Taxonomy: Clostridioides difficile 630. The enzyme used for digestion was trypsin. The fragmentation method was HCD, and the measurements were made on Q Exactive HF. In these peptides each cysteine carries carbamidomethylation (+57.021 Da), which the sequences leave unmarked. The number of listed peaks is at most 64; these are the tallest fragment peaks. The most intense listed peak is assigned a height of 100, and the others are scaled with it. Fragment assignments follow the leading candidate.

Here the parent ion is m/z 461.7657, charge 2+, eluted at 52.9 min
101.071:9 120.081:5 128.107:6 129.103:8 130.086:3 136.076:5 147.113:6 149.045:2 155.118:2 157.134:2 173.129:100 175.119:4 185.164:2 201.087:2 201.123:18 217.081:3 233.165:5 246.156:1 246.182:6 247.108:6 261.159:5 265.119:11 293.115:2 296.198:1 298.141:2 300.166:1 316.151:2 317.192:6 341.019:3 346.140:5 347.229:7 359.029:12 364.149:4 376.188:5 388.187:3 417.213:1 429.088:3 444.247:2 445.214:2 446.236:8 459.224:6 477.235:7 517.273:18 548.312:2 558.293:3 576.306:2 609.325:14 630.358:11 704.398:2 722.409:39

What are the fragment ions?
147.113 = y1; 246.182 = y2; 347.229 = y3; 609.325 = y5; 722.409 = y6; 201.123 = b2; 576.306 = b5; 129.103 = y1-H2O; 130.086 = y1-NH3; 444.247 = y4-H2O; 704.398 = y6-H2O; 296.198 = b3-H2O; 558.293 = b5-H2O; 173.129 = a2; 548.312 = a5; 217.081 = int(DT); 233.165 = int(LF-CO); 261.159 = int(LF); 298.141 = int(DTV-H2O); 316.151 = int(DTV); 346.140 = int(FDT-H2O); 364.149 = int(FDT); 376.188 = int(LFD); 477.235 = int(LFDT); 120.081 = Imm-F

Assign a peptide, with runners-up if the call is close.
* TVLFDTVK (0.99)